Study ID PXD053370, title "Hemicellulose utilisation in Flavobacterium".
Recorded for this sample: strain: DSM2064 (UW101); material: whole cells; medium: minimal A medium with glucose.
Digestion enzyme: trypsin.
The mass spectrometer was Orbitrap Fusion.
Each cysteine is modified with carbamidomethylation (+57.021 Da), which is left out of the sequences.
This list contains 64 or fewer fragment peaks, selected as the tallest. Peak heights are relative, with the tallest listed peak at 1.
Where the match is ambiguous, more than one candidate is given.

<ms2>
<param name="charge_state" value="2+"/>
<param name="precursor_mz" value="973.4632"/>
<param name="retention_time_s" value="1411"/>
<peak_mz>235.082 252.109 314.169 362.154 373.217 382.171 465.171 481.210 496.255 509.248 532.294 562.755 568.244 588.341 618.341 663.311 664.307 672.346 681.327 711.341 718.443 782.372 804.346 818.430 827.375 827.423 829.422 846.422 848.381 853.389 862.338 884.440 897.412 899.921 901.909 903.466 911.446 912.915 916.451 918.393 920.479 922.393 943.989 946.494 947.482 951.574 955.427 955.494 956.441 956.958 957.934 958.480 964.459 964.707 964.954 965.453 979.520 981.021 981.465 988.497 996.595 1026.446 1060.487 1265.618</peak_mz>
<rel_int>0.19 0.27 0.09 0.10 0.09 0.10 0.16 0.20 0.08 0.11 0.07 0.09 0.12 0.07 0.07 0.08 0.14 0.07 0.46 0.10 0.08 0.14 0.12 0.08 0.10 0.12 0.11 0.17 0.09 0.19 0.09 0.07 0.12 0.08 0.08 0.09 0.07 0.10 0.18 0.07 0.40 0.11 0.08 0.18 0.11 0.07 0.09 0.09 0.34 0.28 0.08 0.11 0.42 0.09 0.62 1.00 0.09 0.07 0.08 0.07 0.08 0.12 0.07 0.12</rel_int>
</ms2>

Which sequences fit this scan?
1. NHQTSITDEPLTSNNFK (firm)

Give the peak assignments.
[(235.08, "b2-NH3"), (252.11, "b2"), (362.15, "b3-H2O"), (481.21, "b4"), (568.24, "b5"), (663.31, "b6-H2O"), (664.31, "b6-NH3"), (681.33, "b6"), (782.37, "b7"), (897.41, "b8"), (903.47, "y8-NH3"), (916.45, "y16++"), (920.48, "y8"), (964.46, "parent-H2O++"), (964.95, "parent-NH3++"), (965.45, "parent-NH3++ 13C"), (1026.45, "b9"), (1265.62, "y11")]

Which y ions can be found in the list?
y8, y11 and y16.

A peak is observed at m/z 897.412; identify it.
The m/z 897.412 peak is b8, meaning the first 8 residues (NHQTSITD), charge 1+.

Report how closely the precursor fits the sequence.
The theoretical m/z is 973.4661, which gives an error of -3.0 ppm.